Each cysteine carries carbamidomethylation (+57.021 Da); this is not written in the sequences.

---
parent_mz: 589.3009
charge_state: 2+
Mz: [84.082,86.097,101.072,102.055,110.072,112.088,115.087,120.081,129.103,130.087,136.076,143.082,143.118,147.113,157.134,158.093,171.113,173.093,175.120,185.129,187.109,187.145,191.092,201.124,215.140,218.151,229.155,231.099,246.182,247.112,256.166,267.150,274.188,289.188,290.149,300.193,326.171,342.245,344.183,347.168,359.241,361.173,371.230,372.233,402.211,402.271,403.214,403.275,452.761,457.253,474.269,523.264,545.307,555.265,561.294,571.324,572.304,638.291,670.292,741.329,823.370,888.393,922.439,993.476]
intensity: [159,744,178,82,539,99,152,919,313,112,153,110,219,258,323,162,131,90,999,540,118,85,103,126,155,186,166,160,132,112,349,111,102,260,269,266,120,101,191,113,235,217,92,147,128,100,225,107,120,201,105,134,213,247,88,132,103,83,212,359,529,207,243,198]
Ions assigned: 175.120 -> y1 +R, 523.264 -> y4 +YGQ, 638.291 -> y5 +D, 823.370 -> y7 +GQ, 922.439 -> y8 +V, 993.476 -> y9 +A, 185.129 -> b2 +AL, 256.166 -> b3 +A, 158.093 -> y1-NH3, 157.134 -> a2, 86.097 -> immonium L/I, 101.072 -> immonium Q, 112.088 -> immonium R-NH3, 136.076 -> immonium Y
Ranked matches:
#1 ALAVGQDYGQR [0.99]
Mods: none
Formula: C50H80N16O17
Calculated monoisotopic mass: 1176.5887 Da
Precursor error: -1.3 ppm
Backbone bonds with an ion: 6 of 10
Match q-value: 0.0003
Organism: Streptomyces rimosus
Stretches of unproven order: A1-L2, G5-Q6, Y8-Q10

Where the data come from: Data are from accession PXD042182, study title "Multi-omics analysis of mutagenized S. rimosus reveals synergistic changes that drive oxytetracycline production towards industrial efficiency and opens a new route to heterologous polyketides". The specimen is from Streptomyces rimosus subsp. rimosus. Recorded for this sample: material: cells. Digestion: trypsin. Instrument | Q Exactive HF. Where isotope peaks gave a fragment's charge, it was converted to its singly charged m/z.